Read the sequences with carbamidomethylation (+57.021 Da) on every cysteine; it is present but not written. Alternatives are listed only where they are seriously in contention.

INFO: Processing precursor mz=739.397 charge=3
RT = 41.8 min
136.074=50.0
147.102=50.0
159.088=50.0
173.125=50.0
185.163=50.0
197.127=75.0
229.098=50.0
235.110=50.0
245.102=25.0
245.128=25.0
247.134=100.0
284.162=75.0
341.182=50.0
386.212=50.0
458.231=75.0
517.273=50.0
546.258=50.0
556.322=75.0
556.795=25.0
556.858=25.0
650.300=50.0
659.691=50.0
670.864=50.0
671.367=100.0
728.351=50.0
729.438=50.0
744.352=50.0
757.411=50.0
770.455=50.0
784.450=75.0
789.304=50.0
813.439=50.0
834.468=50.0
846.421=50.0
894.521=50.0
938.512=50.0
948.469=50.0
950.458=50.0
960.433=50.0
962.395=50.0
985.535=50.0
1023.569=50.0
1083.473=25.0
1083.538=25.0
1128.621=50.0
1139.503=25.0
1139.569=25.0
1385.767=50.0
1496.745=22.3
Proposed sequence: TRQAVITNELVDIITGASSLD (90%)
Modifications: none
Elemental formula: C94H162N26O35
Monoisotopic mass: 2215.1696 Da
Explained intensity: 15%
Bonds covered: 7 of 20
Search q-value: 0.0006
Observed mass: 2215.169 Da
Fragment ions: b5 556.322 | b3 386.212 | y7 650.300 | b12++ 670.864 | b7 770.455 | b15++ 834.468 | b19++ 985.535

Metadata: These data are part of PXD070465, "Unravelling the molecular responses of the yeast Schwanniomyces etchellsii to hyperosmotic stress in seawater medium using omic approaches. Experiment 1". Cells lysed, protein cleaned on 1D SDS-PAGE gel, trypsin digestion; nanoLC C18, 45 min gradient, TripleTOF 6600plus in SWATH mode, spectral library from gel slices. Sample conditions: organism: Schwanniomyces etchellsii; strain: CECT 11406; material: yeast cells. Cleavage enzyme: trypsin. Data were collected on TripleTOF 6600+.